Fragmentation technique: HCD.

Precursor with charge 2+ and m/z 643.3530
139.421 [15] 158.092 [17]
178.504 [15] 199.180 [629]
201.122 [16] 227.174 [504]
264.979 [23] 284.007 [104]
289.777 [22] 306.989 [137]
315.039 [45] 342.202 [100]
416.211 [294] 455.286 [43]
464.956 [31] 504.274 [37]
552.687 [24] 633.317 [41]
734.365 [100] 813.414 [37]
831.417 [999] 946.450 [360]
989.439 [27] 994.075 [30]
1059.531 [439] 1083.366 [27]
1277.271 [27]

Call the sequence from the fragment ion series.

The precursor m/z of 643.3530 at charge 2+ translates to a neutral mass of 1284.691 Da.

We read the y series from the C-terminus, starting from water plus a proton (19.018):
y? 504.274: +485.256 = an unassigned stretch
y? 633.317: +129.043 = E
y? 734.365: +101.048 = T
y? 831.417: +97.052 = P
y? 946.450: +115.033 = D
y? 1059.531: +113.081 = L/I
Gap between the last y ion and the whole peptide (MH+): 226.17 = tentatively L/I + L/I

b ions read from the N-terminal end; the starting point is a proton (1.007):
b2 227.174: +226.167 = tentatively L/I + L/I
b4 455.286: +228.112 = possibly D + L/I, or E + V, or M + P

The steps fix <226.167>LDPTE<485.256>, where a mass stands for residues that they leave open. I and L are not distinguished.

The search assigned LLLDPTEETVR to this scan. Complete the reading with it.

The gap of 226.167 is LL, calculated 226.168.
The gap of 485.256 is ETVR, calculated 485.260.
Total: 1284.693 Da calculated, 1284.691 Da from the precursor.

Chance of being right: 0.99
Labelled peaks: y7 = 831.417; a2 = 199.180; b2 = 227.174; y9 = 1059.531; y8 = 946.450; y7²⁺ = 416.211; y6 = 734.365; internal LLD = 342.202; b4 = 455.286; y5 = 633.317; y7-H2O = 813.414; y4 = 504.274; y1-NH3 = 158.092; internal TV = 201.122